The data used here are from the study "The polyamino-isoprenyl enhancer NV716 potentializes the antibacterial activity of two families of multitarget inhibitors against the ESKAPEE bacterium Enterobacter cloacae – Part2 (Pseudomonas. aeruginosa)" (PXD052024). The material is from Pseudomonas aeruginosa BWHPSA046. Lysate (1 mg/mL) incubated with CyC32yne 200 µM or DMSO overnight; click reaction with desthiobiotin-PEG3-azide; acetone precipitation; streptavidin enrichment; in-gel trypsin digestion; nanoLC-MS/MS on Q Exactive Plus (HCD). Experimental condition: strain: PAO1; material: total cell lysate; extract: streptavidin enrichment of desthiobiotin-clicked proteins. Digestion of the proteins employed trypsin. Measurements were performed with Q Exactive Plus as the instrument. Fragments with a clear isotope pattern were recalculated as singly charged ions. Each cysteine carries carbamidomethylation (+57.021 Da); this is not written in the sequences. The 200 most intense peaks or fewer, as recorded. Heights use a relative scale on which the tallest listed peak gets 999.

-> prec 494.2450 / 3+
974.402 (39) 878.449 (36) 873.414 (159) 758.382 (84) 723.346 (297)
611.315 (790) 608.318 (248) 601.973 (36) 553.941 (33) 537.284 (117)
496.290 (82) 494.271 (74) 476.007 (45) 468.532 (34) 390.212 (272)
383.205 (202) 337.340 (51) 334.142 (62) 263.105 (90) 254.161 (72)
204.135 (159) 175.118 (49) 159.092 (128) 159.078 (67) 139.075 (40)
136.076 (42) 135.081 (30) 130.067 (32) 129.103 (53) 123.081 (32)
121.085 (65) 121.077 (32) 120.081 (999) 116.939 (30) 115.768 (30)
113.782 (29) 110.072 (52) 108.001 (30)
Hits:
1) RPELDFDAFWGK (99%)
Modifications: none
Formula: C70H97N17O19
Share of listed intensity explained: 82%
Bond coverage: 9 of 11
Fragment annotation: 120.081 is imm(F), 121.085 is imm(F) 13C, 129.103 is y1-H2O, 159.092 is imm(W), 204.135 is y2, 254.161 is b2, 263.105 is int. DF, 334.142 is int. FDA, 383.205 is b3, 390.212 is y3, 496.290 is b4, 537.284 is y4, 608.318 is y5, 611.315 is b5, 723.346 is y6, 758.382 is b6, 873.414 is b7